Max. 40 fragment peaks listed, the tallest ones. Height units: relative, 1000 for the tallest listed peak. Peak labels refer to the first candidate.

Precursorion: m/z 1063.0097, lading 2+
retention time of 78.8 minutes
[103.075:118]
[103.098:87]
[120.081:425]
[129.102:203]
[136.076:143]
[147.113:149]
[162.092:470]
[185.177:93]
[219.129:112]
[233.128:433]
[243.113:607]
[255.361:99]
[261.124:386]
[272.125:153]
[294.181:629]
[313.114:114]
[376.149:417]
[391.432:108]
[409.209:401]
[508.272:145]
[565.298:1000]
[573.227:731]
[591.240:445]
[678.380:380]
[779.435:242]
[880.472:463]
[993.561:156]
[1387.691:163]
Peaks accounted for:
120.081	imm. F
129.102	y1-H2O
136.076	imm. Y
147.113	y1
162.092	a1
233.128	a2
243.113	b2-H2O
261.124	b2
272.125	internal GVD
294.181	y2
376.149	b3
409.209	y3
508.272	y4
565.298	y5
573.227	b5-H2O
591.240	b5
678.380	y6
779.435	y7
880.472	y8
993.561	y9
1387.691	y13
Hits:
1. [Acetyl]-FADNTFSGSYITTIGVDFK (90%)
PTMs: acetylation on the N-terminus
Chemical formula: C98H141N21O32
Error: -0.1 ppm
Share of listed intensity explained: 92%
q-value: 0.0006
Taxon: Homo sapiens
Neutral mass: 2124.005 Da
Residues the ladder does not order: F1-A2, N4-T5, S7-Y10

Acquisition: Taxonomy: Homo sapiens. Experimental condition: run type: fraction series; material: kidney cortex biopsy, pooled; fraction: gel slice 20. The sample was digested using trypsin. The mass spectrometer was Q Exactive HF.